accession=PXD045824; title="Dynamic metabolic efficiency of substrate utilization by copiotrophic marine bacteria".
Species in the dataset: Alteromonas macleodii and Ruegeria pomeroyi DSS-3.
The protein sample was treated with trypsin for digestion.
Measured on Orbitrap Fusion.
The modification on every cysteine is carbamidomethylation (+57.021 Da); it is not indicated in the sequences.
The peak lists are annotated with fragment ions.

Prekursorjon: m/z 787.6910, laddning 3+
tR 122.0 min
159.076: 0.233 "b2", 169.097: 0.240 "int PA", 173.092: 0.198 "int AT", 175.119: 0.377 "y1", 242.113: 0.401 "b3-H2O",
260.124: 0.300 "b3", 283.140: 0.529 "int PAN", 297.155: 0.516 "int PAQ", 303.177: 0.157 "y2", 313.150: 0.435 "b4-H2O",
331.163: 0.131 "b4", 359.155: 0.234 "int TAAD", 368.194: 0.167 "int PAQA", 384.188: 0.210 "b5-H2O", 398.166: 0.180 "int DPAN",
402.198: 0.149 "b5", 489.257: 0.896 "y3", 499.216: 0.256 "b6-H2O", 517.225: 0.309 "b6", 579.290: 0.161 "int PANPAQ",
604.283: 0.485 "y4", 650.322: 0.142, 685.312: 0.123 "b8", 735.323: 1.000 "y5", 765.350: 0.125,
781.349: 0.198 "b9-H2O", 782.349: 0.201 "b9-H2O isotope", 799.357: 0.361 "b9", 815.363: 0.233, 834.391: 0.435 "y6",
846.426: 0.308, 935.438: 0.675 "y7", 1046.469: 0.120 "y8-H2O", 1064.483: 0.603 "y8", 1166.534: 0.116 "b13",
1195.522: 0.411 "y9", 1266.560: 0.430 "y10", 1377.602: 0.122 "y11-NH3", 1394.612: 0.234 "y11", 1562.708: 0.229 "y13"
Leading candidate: SATAADPANPAQAMETVMDWQR
Probability correct: 99%
Lower-ranked matches: none
PTMs: none | Precursor mass error: -0.6 ppm | Cleavages seen: 18 of 21 | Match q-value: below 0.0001 | Stretches of unproven order: S1-A2, P7-A8, P10-A11